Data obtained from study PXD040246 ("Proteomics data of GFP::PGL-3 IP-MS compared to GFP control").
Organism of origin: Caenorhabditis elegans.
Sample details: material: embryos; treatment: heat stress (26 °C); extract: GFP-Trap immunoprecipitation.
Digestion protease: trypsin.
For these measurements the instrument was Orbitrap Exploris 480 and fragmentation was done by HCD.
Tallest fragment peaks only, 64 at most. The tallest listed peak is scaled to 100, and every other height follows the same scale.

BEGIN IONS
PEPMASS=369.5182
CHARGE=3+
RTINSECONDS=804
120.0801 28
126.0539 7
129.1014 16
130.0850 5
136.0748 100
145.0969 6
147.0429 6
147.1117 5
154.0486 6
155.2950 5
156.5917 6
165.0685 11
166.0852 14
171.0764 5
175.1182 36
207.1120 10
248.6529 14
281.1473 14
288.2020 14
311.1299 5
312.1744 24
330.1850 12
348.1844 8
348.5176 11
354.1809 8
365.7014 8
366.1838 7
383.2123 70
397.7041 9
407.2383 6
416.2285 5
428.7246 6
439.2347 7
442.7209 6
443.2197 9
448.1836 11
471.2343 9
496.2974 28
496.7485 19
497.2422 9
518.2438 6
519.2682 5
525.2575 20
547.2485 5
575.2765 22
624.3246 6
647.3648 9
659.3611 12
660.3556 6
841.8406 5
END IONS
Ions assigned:
136.0748 imm(Y)
156.5917 y2^2
175.1182 y1
248.6529 y4^2
312.1744 y2
330.1850 y5^2
348.1844 precursor-64^3
365.7014 y6^2
366.1838 y3-17
383.2123 y3
416.2285 y7^2
448.1836 b4
496.2974 y4
547.2485 b5-64
659.3611 y5
Possible peptides:
1. M(+15.99)QTAYLAHR (99%)
Mods: oxidation on M1; Elemental formula: C47H75N15O14S; Calculated monoisotopic mass: 1105.5339 Da; Explained intensity: 51%; Source protein: Dynein heavy chain 7, axonemal (CELE_W05H9.2, Q23178); Residues whose order the peaks leave open: M1-Q2